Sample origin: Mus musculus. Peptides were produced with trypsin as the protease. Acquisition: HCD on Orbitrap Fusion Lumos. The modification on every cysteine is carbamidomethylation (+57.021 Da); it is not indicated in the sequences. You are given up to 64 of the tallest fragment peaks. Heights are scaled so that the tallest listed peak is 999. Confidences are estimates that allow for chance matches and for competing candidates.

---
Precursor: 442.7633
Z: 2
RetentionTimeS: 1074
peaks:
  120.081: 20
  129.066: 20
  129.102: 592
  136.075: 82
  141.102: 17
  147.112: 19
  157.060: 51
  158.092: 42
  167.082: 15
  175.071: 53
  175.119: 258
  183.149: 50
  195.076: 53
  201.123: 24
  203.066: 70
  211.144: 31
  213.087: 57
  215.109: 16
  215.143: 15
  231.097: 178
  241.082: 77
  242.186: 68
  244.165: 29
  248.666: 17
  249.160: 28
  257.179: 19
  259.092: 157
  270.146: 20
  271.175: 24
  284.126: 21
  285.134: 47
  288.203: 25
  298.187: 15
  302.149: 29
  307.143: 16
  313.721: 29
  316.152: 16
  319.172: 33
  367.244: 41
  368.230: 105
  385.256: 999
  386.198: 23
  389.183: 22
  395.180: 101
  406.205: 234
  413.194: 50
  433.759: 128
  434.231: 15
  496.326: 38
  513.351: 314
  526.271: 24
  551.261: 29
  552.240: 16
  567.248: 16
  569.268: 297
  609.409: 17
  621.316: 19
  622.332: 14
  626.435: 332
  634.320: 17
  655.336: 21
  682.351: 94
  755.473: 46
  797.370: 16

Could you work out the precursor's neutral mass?
883.512 Da, where the mass equals 2 times (m/z − 1.00728).

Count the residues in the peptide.
The peptide has 7 residues.

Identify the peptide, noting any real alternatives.
EELKPIR
Estimated probability: 99%

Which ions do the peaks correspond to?
158.092 (y1-NH3), 175.119 (y1), 183.149 (PI-CO internal), 211.144 (PI internal), 231.097 (a2), 241.082 (b2-H2O), 242.186 (LK internal), 248.666 (y4-NH3²⁺), 257.179 (y4²⁺), 259.092 (b2), 271.175 (y2-NH3), 288.203 (y2), 313.721 (y5²⁺), 367.244 (y3-H2O), 368.230 (y3-NH3), 385.256 (y3), 433.759 (p-H2O²⁺), 496.326 (y4-NH3), 513.351 (y4), 609.409 (y5-NH3), 626.435 (y5), 755.473 (y6)